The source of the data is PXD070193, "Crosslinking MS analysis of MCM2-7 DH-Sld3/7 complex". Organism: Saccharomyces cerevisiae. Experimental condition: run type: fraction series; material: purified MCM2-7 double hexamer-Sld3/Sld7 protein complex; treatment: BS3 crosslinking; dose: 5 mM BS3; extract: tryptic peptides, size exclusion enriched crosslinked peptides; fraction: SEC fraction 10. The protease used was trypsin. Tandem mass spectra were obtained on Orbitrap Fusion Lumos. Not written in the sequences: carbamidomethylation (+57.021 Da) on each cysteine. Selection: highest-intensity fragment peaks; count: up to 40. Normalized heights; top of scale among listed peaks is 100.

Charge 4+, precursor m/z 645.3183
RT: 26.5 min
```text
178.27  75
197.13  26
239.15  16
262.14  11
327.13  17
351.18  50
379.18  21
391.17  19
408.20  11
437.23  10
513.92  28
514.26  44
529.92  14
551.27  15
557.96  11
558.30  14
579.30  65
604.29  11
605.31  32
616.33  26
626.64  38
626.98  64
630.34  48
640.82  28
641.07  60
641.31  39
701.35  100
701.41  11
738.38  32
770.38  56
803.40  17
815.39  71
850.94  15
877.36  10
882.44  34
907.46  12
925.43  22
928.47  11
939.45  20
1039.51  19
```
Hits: {"VRPYNVGSCKGM[Oxidation]RELNPNDIDK": "good"}
Elemental formula: C107H176N34O36S2; Theoretical neutral mass: 2577.2428 Da; Explained intensity: 56%; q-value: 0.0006; Observed mass: 2577.244 Da; Order taken from the database: V1-N5, G7-S8, C9-E14, N18-I20, D21-K22
Marked peaks: {"239.15": "b2-NH3", "262.14": "y2", "327.13": "int(PND)", "351.18": "y6(2+)", "408.20": "y7(2+)", "437.23": "b8(2+)", "604.29": "y5", "626.64": "b16(3+)", "626.98": "b16(3+) iso1", "630.34": "b5", "640.82": "precursor-H2O(4+)", "641.07": "precursor-NH3(4+)", "641.31": "precursor-NH3(4+) iso1", "701.35": "y6", "815.39": "y7", "882.44": "b15(2+)", "925.43": "y16(2+)", "928.47": "y8", "939.45": "b16(2+)", "1039.51": "y9-H2O"}